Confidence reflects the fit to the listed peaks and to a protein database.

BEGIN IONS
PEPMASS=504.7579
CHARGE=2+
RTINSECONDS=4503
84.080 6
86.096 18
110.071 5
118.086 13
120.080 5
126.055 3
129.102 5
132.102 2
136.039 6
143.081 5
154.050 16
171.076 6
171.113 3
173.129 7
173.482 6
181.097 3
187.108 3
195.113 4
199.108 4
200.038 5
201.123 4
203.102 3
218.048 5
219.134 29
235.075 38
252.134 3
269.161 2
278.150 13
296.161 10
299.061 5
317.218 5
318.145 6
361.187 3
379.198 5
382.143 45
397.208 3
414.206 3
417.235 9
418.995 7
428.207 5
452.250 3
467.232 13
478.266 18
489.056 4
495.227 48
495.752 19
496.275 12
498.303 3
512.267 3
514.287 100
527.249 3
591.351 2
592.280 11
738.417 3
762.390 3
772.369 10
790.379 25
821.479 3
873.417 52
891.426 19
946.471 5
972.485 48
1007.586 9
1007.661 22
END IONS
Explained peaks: 86.096 [immonium L/I], 118.086 [y1+], 120.080 [immonium F], 171.076 [b2-CH4SO+], 171.113 [internal-PT-CO], 181.097 [internal-PT-H2O], 195.113 [internal-PP], 199.108 [internal-PT], 201.123 [y2-H2O+], 203.102 [internal-TT], 219.134 [y2+], 235.075 [b2+], 278.150 [internal-PPT-H2O], 296.161 [internal-PPT], 318.145 [b3-CH4SO+], 382.143 [b3+], 397.208 [internal-PPTT], 417.235 [y4+], 467.232 [a4+], 495.227 [b4+], 495.752 [p-H2O++], 496.275 [y5-H2O+], 514.287 [y5+], 592.280 [b5+], 762.390 [a7+], 772.369 [b7-H2O+], 790.379 [b7+], 873.417 [b8-H2O+], 891.426 [b8+]
Shortlist:
#1 SM[Oxidation]FLPPTTV: confident
Chemical formula: C46H73N9O14S
Share of listed intensity explained: 69%
Backbone bonds with an ion: 6 of 8
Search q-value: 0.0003
Protein match: Growth hormone-inducible transmembrane protein (GHITM, Q9H3K2)
Species: Homo sapiens
Neutral mass: 1007.501 Da
Stretches of unproven order: S1-M2, P6-T7

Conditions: Material from Homo sapiens was analysed. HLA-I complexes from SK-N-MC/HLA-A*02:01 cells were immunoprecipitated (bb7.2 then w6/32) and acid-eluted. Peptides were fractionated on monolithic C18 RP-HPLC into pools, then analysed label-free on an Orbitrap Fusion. Experimental condition: run type: fraction series; strain: SK-N-MC expressing HLA-A*02:01; material: cells; health: Ewing sarcoma; treatment: untreated; extract: HLA class I peptides (bb7.2 immunoprecipitation); fraction: 5. No enzymatic digestion preceded the measurement of these peptides. Run on Orbitrap Fusion.